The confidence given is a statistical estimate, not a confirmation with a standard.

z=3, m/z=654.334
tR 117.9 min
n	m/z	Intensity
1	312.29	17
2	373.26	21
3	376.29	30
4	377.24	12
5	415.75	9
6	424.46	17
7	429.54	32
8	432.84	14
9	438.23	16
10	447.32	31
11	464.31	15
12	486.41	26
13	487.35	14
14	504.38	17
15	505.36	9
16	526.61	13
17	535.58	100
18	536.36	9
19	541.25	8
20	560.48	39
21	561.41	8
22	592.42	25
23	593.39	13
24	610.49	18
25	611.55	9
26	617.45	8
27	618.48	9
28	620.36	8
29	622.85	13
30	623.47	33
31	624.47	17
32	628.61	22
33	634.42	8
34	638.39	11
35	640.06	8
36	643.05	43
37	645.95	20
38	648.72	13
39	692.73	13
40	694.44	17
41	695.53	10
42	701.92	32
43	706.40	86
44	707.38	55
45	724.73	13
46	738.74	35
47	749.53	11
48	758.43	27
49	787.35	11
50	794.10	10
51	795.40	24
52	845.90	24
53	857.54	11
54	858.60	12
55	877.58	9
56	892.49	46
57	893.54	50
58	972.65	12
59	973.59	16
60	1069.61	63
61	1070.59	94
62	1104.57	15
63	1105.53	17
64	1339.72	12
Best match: [TMT6plex]-SFQNWPDYAHLTPR 0.99
Modified residues: a TMT 6/10/11-plex tag on the N-terminus
Explained intensity: 43%
Cleavages seen: 10 of 13
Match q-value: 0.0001
Protein match: E3 ubiquitin-protein ligase XIAP (XIAP, P98170)
Location: 169-182
Protein's organism: Homo sapiens
Precursor neutral mass: 1959.980 Da
Residues whose order the peaks leave open: S1-F2, T12-R14
Peaks accounted for: 312.29 y_5(2+), 373.26 y_3, 429.54 y_7(2+), 464.31 b_2, 486.41 y_4, 535.58 y_9(2+), 592.42 b_3, 623.47 y_5, 624.47 y_5 13C, 628.61 y_10(2+), 634.42 b_8(2+), 648.72 precursor-H2O(3+), 694.44 y_6, 706.40 b_4, 738.74 b_10(2+), 749.53 y_12(2+), 857.54 y_7, 892.49 b_5, 972.65 y_8, 1069.61 y_9, 1104.57 b_7

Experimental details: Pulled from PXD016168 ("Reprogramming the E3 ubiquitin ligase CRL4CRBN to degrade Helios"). Species of origin: Homo sapiens. Digestion of the proteins employed trypsin. Instrument: Orbitrap Fusion Lumos, CID. Low-resolution MS/MS; allow 0.5 m/z on fragment masses.